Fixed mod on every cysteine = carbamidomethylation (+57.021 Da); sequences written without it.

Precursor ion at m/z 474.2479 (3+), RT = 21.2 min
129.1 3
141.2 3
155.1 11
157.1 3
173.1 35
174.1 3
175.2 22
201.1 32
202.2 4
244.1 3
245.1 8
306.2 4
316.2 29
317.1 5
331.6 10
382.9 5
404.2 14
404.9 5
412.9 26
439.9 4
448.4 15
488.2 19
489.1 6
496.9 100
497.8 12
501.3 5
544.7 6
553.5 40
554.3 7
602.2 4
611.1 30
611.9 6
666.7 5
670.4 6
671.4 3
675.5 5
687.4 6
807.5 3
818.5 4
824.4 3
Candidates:
  AEDLPAHGEAVRR (0.99)
Chemical formula: C59H97N21O20 | Calculated mass: 1419.7219 Da | Explained intensity: 75% | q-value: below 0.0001 | From protein: Histidinol dehydrogenase (hisD, A0QX81) | Residues: 429-441 | Taxon: Mycolicibacterium smegmatis | Precursor neutral mass: 1419.722 Da | Stretches of unproven order: G8-E9, A10-R12
Annotation:
496.9 y9^2
553.5 y10^2
173.1 a2
201.1 b2
611.1 y11^2
316.2 b3
412.9 y7^2
175.2 y1
448.4 y8^2
404.2 y7-NH3^2 or y7-H2O^2
331.6 y9^3
687.4 y6
670.4 y6-NH3
675.5 y12^2
501.3 y4
807.5 y7-NH3
671.4 y6-NH3+i
824.4 y7

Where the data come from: Species sampled: Mycolicibacterium smegmatis. Recorded for this sample: material: whole cells; medium: Middlebrook 7H9; time: mid-exponential phase (OD600 0.8); genotype: nagA deletion mutant. Protease: trypsin. The experiment used Orbitrap Fusion as its mass spectrometer. Fragment tolerance: 0.5 m/z.